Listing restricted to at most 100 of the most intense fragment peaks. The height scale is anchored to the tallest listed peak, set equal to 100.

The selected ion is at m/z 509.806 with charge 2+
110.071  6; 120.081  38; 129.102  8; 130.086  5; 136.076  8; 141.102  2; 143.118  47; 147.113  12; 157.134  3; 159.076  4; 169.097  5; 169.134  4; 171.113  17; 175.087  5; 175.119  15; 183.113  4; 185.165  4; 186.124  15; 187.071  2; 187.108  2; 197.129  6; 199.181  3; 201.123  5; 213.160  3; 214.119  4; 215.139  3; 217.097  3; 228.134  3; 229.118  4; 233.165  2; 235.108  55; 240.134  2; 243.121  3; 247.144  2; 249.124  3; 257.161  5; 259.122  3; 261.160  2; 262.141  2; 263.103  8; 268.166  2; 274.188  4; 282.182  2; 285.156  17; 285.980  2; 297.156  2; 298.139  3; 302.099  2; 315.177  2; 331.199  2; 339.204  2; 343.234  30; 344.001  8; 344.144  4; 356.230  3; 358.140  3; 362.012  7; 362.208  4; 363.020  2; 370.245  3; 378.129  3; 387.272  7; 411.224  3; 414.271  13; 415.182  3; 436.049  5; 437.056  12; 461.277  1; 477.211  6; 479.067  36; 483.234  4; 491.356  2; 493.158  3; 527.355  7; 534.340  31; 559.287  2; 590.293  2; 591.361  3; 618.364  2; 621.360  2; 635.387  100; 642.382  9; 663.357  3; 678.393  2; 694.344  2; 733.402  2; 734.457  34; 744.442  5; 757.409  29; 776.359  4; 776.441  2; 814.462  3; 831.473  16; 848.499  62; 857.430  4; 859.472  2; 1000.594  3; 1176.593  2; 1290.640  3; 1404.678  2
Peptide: GLNVTFLVR (confidence 99%)
Modified residues: none; Formula: C47H79N13O12; Theoretical neutral mass: 1017.5971 Da; Intensity explained: 52%; Cleavages seen: 7 of 8; Cleavage: one end was not made by the enzyme; Stretches of unproven order: G1-L2
Fragment annotation: 635.387 -> y5 | 848.499 -> y7 | 143.118 -> a2 | 120.081 -> immonium F | 734.457 -> y6 | 534.340 -> y4 | 171.113 -> b2 | 285.156 -> b3 | 831.473 -> y7-NH3 | 186.124 -> int(NV-CO) | 175.119 -> y1 | 387.272 -> y3 | 257.161 -> a3 | 201.123 -> int(VT) | 274.188 -> y2 | 214.119 -> int(NV) | 183.113 -> int(VT-H2O) | 362.208 -> int(TFL) | 185.165 -> int(LV-CO) | 249.124 -> int(TF) | 213.160 -> int(LV) | 370.245 -> y3-NH3 | 228.134 -> int(LN) | 233.165 -> int(FL-CO) | 261.160 -> int(FL) | 618.364 -> y5-NH3 | 461.277 -> int(VTFL)

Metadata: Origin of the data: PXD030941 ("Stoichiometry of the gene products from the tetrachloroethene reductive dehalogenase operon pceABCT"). Protease: trypsin. Mass spectrometer: Orbitrap Exploris 480.